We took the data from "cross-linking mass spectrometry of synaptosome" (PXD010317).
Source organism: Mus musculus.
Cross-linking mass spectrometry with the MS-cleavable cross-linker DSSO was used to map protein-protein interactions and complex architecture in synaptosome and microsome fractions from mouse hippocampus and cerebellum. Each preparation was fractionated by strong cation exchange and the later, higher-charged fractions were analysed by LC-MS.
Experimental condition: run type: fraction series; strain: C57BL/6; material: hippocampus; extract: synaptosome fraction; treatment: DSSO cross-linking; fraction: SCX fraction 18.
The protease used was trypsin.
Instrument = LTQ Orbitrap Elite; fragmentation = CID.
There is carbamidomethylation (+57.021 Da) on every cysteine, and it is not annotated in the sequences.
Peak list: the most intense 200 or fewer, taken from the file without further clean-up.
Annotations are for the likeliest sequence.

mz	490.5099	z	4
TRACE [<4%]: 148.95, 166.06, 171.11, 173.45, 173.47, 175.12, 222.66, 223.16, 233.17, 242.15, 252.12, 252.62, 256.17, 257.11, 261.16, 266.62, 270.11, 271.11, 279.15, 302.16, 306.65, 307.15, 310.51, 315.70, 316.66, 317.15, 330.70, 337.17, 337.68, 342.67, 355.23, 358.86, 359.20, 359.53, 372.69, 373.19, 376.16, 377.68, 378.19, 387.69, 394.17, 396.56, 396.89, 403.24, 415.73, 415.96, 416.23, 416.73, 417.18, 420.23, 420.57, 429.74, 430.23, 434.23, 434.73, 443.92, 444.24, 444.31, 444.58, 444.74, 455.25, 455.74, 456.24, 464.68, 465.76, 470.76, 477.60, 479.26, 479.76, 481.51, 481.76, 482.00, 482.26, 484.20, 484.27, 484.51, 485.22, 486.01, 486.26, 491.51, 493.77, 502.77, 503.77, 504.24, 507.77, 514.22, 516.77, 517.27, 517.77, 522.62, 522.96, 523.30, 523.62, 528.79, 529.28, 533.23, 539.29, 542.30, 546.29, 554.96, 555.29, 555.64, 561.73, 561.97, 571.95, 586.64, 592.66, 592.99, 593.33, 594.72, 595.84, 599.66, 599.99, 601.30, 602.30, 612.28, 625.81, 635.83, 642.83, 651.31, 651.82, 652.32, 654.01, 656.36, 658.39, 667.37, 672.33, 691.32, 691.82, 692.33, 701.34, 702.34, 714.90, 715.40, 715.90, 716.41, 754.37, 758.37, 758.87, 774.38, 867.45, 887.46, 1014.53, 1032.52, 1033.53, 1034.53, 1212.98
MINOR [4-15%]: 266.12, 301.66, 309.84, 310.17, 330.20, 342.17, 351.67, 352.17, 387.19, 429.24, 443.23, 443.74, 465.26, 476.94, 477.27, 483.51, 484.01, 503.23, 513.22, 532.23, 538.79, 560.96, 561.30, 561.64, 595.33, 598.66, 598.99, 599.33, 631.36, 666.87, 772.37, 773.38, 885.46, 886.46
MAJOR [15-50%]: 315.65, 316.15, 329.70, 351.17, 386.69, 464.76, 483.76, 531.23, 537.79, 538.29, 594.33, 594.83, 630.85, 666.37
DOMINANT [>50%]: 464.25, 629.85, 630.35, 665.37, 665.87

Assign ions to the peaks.
175.12 y1
444.31 y3
222.66 y3++
658.39 y5
329.70 y5++
415.73 y7++
464.25 y8++
309.84 y8+++
537.79 y9++
358.86 y9+++
594.33 y10++
396.56 y10+++
629.85 y11++
420.23 y11+++
665.37 y12++
443.92 y12+++
714.90 y13++
476.94 y13+++
522.62 y14+++
560.96 y15+++
598.66 y16+++
166.06 b1
279.15 b2
394.17 b3
531.23 b4
266.12 b4++
315.65 b5++
701.34 b6
351.17 b6++
772.37 b7
386.69 b7++
885.46 b8
443.23 b8++
1032.52 b9
516.77 b9++
651.31 b12++
758.37 b14++
542.30 y4-NH3
455.25 y8-H2O++
455.74 y8-NH3++
529.28 y9-NH3++
656.36 y12-H2O++
376.16 b3-H2O
513.22 b4-H2O
257.11 b4-H2O++
612.28 b5-H2O
306.65 b5-H2O++
342.17 b6-H2O++
754.37 b7-H2O
377.68 b7-H2O++
867.45 b8-H2O
434.23 b8-H2O++
503.23 a4
486.01 prec-H2O++++
486.26 prec-NH3++++
171.11 VA internal
233.17 LF-CO internal
242.15 VAA internal
256.17 AAL internal
261.16 LF internal
270.11 PGD internal
355.23 VAAL internal
403.24 AALF internal
417.18 FPGD internal
484.20 PGDVD internal
223.16 y3++ iso1
266.62 b4++ iso1
271.11 PGD internal iso1
307.15 b5-H2O++ iso1
310.17 y8+++ iso1
310.51 y8+++ iso2
316.15 b5++ iso1
316.66 b5++ iso2
330.20 y5++ iso1
330.70 y5++ iso2
342.67 b6-H2O++ iso1
351.67 b6++ iso1
352.17 b6++ iso2
359.20 y9+++ iso1
359.53 y9+++ iso2
378.19 b7-H2O++ iso1
387.19 b7++ iso1
387.69 b7++ iso2
396.89 y10+++ iso1
416.23 y7++ iso1
416.73 y7++ iso2
420.57 y11+++ iso1
443.74 b8++ iso1
444.24 b8++ iso2
464.76 y8++ iso1
465.26 y8++ iso2
465.76 y8++ iso3
477.27 y13+++ iso1
477.60 y13+++ iso2
504.24 a4 iso1
514.22 b4-H2O iso1
517.27 b9++ iso1
517.77 b9++ iso2
522.96 y14+++ iso1
523.30 y14+++ iso2
532.23 b4 iso1
533.23 b4 iso2
538.29 y9++ iso1
538.79 y9++ iso2
539.29 y9++ iso3
561.30 y15+++ iso1
561.64 y15+++ iso2
561.97 y15+++ iso3
594.83 y10++ iso1
595.33 y10++ iso2
595.84 y10++ iso3
598.99 y16+++ iso1
599.33 y16+++ iso2
599.66 y16+++ iso3
630.35 y11++ iso1
630.85 y11++ iso2
651.82 b12++ iso1
652.32 b12++ iso2
665.87 y12++ iso1
666.37 y12++ iso2
666.87 y12++ iso3
702.34 b6 iso1
715.40 y13++ iso1
715.90 y13++ iso2
758.87 b14++ iso1
773.38 b7 iso1
774.38 b7 iso2
886.46 b8 iso1
887.46 b8 iso2
1033.53 b9 iso1
1034.53 b9 iso2

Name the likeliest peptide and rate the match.
[Formyl]-HLDHVAALFPGDVDRLR (85%)

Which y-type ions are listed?
y1, y3, y5, y7, y8, y9, y10, y11, y12, y13, y14, y15 and y16.

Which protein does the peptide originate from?
Glycogen phosphorylase, brain form (Pygb, Q8CI94), residues 411 to 427.

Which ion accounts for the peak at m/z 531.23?
The peak at m/z 531.23 is the ion b4, which here means the first 4 residues (HLDH), charge 1+.

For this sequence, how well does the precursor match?
Calc. m/z 490.5103, error -0.9 ppm.